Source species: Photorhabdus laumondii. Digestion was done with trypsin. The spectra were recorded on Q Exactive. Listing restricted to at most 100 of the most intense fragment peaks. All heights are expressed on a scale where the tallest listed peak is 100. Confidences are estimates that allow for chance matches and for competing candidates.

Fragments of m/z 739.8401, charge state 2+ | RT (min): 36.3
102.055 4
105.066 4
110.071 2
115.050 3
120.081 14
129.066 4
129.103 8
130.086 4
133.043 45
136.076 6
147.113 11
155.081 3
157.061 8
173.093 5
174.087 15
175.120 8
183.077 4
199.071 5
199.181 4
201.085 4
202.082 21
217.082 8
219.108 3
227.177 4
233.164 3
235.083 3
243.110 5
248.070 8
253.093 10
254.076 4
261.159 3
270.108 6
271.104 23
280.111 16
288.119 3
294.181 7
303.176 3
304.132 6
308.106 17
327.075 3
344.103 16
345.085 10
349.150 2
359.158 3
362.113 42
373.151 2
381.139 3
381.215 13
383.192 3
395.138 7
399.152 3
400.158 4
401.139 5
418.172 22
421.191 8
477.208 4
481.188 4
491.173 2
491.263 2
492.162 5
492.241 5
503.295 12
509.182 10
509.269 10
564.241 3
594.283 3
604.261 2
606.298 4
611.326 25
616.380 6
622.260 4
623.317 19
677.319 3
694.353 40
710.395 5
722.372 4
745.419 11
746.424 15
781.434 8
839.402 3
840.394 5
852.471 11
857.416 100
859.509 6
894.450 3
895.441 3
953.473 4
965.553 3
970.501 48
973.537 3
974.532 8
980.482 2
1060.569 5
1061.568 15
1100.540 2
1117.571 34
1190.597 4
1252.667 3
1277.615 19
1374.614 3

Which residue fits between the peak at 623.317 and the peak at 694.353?
A gap of 71.036 fits alanine (A), residue mass 71.037.

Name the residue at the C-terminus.
The residue is lysine (K).

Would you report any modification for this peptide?
Yes, the peptide has carbamidomethylation on C3.

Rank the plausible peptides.
- NSC[+57.0215]FIYANQSFK (secure)

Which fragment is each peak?
immonium F (120.08), y1-H2O (129.10), y1-NH3 (130.09), immonium C(cam) (133.04), immonium Y (136.08), y1 (147.11), a2 (174.09), b2 (202.08), FI-CO internal (233.16), NQ internal (243.11), SC[+57.0215] internal (248.07), FI internal (261.16), C[+57.0215]F-CO internal (280.11), y2 (294.18), C[+57.0215]F internal (308.11), b3-H2O (344.10), b3-NH3 (345.09), YAN internal (349.15), b3 (362.11), y3 (381.22), SC[+57.0215]F internal (395.14), C[+57.0215]FI internal (421.19), YANQ internal (477.21), a4 (481.19), b4-H2O (491.17), y4-H2O (491.26), y4-NH3 (492.24), b4 (509.18), y4 (509.27), b5-H2O (604.26), b5 (622.26), y5 (623.32), y6-NH3 (677.32), y6 (694.35), y7-H2O (839.40), y7-NH3 (840.39), y7 (857.42), y8-NH3 (953.47), y8 (970.50), y9-NH3 (1100.54), y9 (1117.57)